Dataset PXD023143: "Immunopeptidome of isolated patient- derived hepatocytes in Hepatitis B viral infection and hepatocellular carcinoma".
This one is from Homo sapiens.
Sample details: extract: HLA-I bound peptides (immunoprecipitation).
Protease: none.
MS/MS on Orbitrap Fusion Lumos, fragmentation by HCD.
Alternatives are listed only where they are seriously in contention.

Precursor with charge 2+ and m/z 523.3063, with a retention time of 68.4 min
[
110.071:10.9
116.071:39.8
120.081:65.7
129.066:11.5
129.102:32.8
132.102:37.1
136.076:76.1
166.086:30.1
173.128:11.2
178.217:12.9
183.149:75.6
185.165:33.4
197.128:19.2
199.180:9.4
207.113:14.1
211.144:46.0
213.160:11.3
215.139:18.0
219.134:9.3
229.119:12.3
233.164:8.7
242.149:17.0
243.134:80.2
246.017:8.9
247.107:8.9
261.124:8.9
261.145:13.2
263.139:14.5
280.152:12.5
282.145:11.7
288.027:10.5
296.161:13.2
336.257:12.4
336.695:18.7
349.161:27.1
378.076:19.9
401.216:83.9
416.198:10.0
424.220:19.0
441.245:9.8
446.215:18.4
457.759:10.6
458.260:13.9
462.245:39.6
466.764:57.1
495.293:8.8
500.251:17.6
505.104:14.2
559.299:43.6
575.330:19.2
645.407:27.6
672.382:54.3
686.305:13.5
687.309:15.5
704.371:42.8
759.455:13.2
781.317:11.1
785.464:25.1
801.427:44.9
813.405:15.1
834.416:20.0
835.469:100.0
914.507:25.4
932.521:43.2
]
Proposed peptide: LPPNHILEI
Certainty: almost certain, 99%
Mods: none
Molecular formula: C49H80N12O13
Calculated monoisotopic mass: 1044.5968 Da
Explained intensity: 48%
Bond coverage: 6 of 8
Source protein: Non-receptor tyrosine-protein kinase TYK2 (TYK2, P29597)
Protein's organism: Homo sapiens
Measured neutral mass: 1044.598 Da
Annotation:
  110.071 imm. H
  132.102 y1+
  183.149 a2+
  211.144 b2+
  243.134 y2-H2O+
  261.145 y2+
  280.152 b5++
  336.695 b6++
  349.161 internal-PNH
  446.215 internal-PPNH
  457.759 b8++
  462.245 internal-PNHI
  466.764 y8++
  559.299 b5+
  575.330 internal-PNHIL
  672.382 b6+
  704.371 internal-PNHILE
  785.464 b7+
  835.469 y7+
  914.507 b8+
  932.521 y8+